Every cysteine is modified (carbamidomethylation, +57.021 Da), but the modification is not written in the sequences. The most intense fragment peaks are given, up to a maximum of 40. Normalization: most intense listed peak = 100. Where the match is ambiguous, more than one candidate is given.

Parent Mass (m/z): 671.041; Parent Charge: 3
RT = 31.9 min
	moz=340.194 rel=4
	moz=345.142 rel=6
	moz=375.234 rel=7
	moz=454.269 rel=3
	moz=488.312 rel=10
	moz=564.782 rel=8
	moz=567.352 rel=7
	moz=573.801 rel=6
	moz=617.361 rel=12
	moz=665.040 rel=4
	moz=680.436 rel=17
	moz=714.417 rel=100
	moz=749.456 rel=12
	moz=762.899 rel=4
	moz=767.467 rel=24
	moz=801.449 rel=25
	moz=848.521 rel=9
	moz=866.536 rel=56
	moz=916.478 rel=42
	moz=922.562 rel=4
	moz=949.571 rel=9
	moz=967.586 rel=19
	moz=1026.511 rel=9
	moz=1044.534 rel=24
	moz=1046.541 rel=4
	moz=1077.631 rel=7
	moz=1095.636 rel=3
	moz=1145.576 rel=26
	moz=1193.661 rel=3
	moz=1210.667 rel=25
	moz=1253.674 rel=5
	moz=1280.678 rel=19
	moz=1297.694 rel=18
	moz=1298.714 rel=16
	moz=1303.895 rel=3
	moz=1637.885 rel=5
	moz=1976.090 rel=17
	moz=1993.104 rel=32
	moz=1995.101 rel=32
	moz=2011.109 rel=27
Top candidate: KPIDILSVTQDSPEIVTR, confident
PTMs: none; Chemical formula: C88H151N23O30; Monoisotopic mass: 2010.0997 Da; Matched intensity: 80%; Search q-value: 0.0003; Precursor neutral mass: 2010.101 Da
Explained peaks:
	moz=340.194 rel=4 annotation=?
	moz=345.142 rel=6 annotation=internal TQD
	moz=375.234 rel=7 annotation=y3
	moz=454.269 rel=3 annotation=b4
	moz=488.312 rel=10 annotation=y4
	moz=564.782 rel=8 annotation=y10-17^2
	moz=567.352 rel=7 annotation=b5
	moz=573.801 rel=6 annotation=?
	moz=617.361 rel=12 annotation=y5
	moz=665.040 rel=4 annotation=p-18^3
	moz=680.436 rel=17 annotation=b6
	moz=714.417 rel=100 annotation=y6
	moz=749.456 rel=12 annotation=b7-18
	moz=762.899 rel=4 annotation=?
	moz=767.467 rel=24 annotation=b7
	moz=801.449 rel=25 annotation=y7
	moz=848.521 rel=9 annotation=b8-18
	moz=866.536 rel=56 annotation=b8
	moz=916.478 rel=42 annotation=y8
	moz=922.562 rel=4 annotation=?
	moz=949.571 rel=9 annotation=b9-18
	moz=967.586 rel=19 annotation=b9
	moz=1026.511 rel=9 annotation=y9-18
	moz=1044.534 rel=24 annotation=y9
	moz=1046.541 rel=4 annotation=?
	moz=1077.631 rel=7 annotation=b10-18
	moz=1095.636 rel=3 annotation=b10
	moz=1145.576 rel=26 annotation=y10
	moz=1193.661 rel=3 annotation=b11-17
	moz=1210.667 rel=25 annotation=b11
	moz=1253.674 rel=5 annotation=?
	moz=1280.678 rel=19 annotation=b12-17
	moz=1297.694 rel=18 annotation=b12
	moz=1298.714 rel=16 annotation=?
	moz=1303.895 rel=3 annotation=?
	moz=1637.885 rel=5 annotation=?
	moz=1976.090 rel=17 annotation=?
	moz=1993.104 rel=32 annotation=?
	moz=1995.101 rel=32 annotation=?
	moz=2011.109 rel=27 annotation=p

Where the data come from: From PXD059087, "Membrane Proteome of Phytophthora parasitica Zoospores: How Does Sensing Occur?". Sample organism: Phytophthora nicotianae. Sample details: material: zoospore cell body membrane fraction; time: zoospore stage; medium: V8 liquid medium, then 2% water agar for 7 days, zoospores released in water; extract: membrane-enriched (Mem-PER), SDS-PAGE gel band in-gel tryptic digest. Proteolysis: trypsin. Data acquired on timsTOF Pro.